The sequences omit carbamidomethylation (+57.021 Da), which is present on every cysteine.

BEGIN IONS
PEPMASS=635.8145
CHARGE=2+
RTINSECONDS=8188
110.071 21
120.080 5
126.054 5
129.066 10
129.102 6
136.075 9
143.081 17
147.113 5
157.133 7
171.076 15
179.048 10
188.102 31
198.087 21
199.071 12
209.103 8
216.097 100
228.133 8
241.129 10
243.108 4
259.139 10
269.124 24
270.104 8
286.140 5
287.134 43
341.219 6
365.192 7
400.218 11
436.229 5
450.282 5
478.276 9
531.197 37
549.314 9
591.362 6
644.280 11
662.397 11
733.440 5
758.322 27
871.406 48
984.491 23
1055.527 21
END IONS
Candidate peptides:
  NTAIINIHAGSC - 99%
Calculated mass: 1269.6136 Da
Matched intensity: 80%
Cleavages seen: 7 of 11
Protein's organism: Homo sapiens
Order taken from the database: N1-T2, H8-S11
Assignments: 110.071 [immonium H]; 129.066 [internal AG]; 179.048 [y(1)]; 188.102 [a(2)]; 198.087 [b(2)-H2O]; 199.071 [b(2)-NH3]; 209.103 [internal HA]; 216.097 [b(2)]; 228.133 [internal IN]; 259.139 [a(3)]; 269.124 [b(3)-H2O]; 270.104 [b(3)-NH3]; 287.134 [b(3)]; 341.219 [internal IIN]; 365.192 [internal NIH]; 400.218 [b(4)]; 436.229 [internal NIHA]; 478.276 [internal INIH]; 531.197 [y(5)]; 644.280 [y(6)]; 758.322 [y(7)]; 871.406 [y(8)]; 984.491 [y(9)]; 1055.527 [y(10)]

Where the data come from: The material is from Homo sapiens. Conditions of this sample: fraction: 06. Fragmented using HCD.